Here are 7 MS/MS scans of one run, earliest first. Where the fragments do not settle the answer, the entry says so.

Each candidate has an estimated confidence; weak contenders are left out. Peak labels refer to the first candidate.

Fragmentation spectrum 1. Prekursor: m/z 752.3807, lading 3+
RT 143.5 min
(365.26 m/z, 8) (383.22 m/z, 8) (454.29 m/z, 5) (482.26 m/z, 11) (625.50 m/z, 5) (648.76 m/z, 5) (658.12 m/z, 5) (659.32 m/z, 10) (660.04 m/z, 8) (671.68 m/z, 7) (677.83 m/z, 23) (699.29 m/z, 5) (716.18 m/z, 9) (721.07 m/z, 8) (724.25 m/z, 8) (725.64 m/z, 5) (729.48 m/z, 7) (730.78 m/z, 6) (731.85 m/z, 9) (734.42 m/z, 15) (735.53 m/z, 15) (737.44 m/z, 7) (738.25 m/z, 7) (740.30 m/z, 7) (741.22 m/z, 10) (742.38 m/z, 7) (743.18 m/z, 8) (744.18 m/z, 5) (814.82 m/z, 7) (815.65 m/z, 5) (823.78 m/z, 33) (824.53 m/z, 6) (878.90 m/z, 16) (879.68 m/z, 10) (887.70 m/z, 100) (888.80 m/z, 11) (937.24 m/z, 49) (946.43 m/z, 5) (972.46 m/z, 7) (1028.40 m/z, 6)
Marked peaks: {"b(4)-H2O": 365.26, "b(4)": 383.22, "a(5)": 454.29, "b(5)": 482.26, "y(12)++": 659.32, "y(19)+++": 677.83, "y(13)++": 716.18, "b(7)": 738.25, "y(15)++": 823.78, "y(16)-NH3++ or y(16)-H2O++": 878.90, "y(16)++": 887.70, "y(17)++": 937.24, "y(18)++": 972.46}
Candidates:
1. (-17.03)-QISAVQQSISDAEQRGENALK [90%]
Backbone bonds with an ion: 8 of 20
Measured neutral mass: 2254.120 Da

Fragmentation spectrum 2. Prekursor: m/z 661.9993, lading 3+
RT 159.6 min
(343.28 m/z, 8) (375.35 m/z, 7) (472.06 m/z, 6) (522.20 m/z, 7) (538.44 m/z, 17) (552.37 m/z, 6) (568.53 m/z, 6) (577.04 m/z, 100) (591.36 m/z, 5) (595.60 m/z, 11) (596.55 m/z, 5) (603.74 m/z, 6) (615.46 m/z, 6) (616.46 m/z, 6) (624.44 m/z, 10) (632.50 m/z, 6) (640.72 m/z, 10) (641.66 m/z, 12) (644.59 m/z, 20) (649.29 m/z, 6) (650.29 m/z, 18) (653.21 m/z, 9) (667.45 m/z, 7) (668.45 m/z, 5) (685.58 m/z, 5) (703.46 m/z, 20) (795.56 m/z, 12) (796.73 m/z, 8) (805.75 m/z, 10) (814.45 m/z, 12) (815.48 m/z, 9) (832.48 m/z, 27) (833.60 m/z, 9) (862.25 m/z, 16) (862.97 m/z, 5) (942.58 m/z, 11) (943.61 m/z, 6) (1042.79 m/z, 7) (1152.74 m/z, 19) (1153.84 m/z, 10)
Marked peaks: {"y(3)": 375.35, "y(7)++": 472.06, "y(4)": 538.44, "y(9)++": 577.04, "b(10)++": 595.60, "y(10)-H2O++": 632.50, "y(10)++": 641.66, "y(5)": 667.45, "b(6)": 703.46, "y(6)": 795.56, "y(6) isotope": 796.73, "b(13)++": 805.75, "b(7)-H2O": 814.45, "b(7)": 832.48, "b(7) isotope": 833.60, "y(14)++ or b(14)++": 862.25, "y(7)": 942.58, "y(7) isotope": 943.61, "y(9)": 1152.74, "y(9) isotope": 1153.84}
Candidates:
1. TC(+57.02)TINLEPLFQEYISR [99%]
Backbone bonds with an ion: 7 of 15
Organism: Sus scrofa
Measured neutral mass: 1982.976 Da

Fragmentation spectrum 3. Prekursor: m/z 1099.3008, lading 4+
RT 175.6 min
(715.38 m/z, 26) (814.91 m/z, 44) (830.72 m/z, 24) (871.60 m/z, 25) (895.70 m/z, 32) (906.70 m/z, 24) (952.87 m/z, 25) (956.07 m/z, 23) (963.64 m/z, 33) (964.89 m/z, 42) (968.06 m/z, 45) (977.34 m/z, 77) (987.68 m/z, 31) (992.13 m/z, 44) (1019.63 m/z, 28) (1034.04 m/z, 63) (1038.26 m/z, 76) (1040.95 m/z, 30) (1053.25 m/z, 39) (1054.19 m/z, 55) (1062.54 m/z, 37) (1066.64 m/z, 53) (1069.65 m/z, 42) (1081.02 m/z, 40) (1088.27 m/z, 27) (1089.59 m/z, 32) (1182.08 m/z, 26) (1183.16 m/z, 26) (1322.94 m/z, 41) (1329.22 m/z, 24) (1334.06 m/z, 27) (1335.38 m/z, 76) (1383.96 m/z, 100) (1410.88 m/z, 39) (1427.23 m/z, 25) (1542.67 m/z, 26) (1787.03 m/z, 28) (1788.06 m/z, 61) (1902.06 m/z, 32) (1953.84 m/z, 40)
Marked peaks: none made
Candidates: no reliable match
Measured neutral mass: 4393.174 Da

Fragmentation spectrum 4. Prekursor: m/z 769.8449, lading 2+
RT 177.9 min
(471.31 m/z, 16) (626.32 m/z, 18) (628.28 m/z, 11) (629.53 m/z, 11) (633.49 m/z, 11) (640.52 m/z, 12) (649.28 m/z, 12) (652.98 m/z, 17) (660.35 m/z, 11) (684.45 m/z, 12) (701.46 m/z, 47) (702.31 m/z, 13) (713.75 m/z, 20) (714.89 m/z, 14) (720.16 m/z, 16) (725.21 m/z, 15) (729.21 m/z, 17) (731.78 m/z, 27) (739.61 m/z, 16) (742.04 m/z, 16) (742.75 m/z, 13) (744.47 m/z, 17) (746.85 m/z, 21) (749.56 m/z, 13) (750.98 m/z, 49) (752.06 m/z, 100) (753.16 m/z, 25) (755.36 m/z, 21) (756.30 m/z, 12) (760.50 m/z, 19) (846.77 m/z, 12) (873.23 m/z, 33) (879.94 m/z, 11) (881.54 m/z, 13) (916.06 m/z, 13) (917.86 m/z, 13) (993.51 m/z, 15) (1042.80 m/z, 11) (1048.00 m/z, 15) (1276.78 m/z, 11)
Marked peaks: none made
Candidates: no reliable match
Measured neutral mass: 1537.675 Da

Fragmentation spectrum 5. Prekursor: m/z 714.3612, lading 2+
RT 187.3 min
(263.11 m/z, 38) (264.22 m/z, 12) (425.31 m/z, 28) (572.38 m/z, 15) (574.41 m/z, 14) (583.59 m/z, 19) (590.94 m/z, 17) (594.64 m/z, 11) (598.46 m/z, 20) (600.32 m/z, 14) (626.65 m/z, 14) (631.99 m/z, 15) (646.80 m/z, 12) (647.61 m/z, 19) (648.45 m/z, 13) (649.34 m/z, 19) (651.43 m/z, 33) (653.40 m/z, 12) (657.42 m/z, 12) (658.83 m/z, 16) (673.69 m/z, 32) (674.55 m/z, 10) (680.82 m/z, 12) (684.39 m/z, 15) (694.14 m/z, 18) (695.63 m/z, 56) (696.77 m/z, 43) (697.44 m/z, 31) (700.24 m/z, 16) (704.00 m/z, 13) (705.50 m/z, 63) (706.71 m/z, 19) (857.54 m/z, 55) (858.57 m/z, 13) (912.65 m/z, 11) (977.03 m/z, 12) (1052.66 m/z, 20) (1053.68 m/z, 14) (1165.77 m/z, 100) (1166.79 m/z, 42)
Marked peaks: none made
Candidates: unknown
Measured neutral mass: 1426.708 Da

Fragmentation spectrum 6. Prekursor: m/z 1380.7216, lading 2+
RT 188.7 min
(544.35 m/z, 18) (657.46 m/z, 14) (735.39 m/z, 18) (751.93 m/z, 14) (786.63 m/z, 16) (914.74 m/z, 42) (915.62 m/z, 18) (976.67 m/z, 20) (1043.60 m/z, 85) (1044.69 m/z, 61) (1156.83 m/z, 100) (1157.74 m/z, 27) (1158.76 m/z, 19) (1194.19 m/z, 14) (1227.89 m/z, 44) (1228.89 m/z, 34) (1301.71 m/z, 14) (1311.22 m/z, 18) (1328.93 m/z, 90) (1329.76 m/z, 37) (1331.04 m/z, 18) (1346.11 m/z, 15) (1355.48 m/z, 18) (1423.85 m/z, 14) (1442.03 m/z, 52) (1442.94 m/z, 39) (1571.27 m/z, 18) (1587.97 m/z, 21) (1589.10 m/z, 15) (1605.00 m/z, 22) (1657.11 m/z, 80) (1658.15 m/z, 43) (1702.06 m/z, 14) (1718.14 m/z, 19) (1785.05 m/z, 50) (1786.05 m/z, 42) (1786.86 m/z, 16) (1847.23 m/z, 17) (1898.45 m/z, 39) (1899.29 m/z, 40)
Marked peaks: {"y(5)": 657.46, "b(6)": 735.39, "y(7)": 914.74, "y(7) isotope": 915.62, "b(8)": 976.67, "y(8)": 1043.60, "y(8) isotope": 1044.69, "y(9)": 1156.83, "y(9) isotope": 1157.74, "y(10)": 1227.89, "y(10) isotope": 1228.89, "b(11)-H2O": 1301.71, "y(11)": 1328.93, "y(11) isotope": 1329.76, "y(12)": 1442.03, "y(12) isotope": 1442.94, "b(14)-NH3": 1587.97, "b(14)-NH3 isotope": 1589.10, "b(14)": 1605.00, "y(14)": 1657.11, "y(14) isotope": 1658.15, "b(15)": 1718.14, "y(15)": 1785.05, "y(15) isotope": 1786.05, "b(16)": 1847.23, "y(16)": 1898.45, "y(16) isotope": 1899.29}
Candidates:
1. YC(+57.02)VQLAQIQSQITALEEQLQQIR [99%]
Backbone bonds with an ion: 11 of 22
Measured neutral mass: 2759.429 Da

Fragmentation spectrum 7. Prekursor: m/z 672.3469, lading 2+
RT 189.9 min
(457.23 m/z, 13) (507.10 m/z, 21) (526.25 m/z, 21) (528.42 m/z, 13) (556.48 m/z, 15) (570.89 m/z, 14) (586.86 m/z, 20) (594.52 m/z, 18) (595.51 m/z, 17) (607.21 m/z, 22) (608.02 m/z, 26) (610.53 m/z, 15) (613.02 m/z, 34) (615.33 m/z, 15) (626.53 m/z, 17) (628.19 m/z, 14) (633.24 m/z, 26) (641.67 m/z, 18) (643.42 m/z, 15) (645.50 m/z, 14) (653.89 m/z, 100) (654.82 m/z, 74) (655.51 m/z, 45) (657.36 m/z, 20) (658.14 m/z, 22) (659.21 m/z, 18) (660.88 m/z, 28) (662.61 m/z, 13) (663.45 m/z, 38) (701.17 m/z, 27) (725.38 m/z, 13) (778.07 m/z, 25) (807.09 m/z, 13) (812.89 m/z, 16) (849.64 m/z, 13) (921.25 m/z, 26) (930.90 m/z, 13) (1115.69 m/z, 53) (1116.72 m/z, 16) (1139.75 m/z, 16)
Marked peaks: none made
Candidates: unassigned
Measured neutral mass: 1342.679 Da

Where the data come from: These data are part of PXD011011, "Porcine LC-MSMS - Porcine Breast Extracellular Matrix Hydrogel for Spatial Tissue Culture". Sample organism: Sus scrofa domesticus. Experimental condition: material: decellularized breast fatty tissue extracellular matrix. Enzyme used for proteolysis: trypsin. Spectra were acquired on LTQ Orbitrap Elite. Fragment tolerance: 0.5 m/z.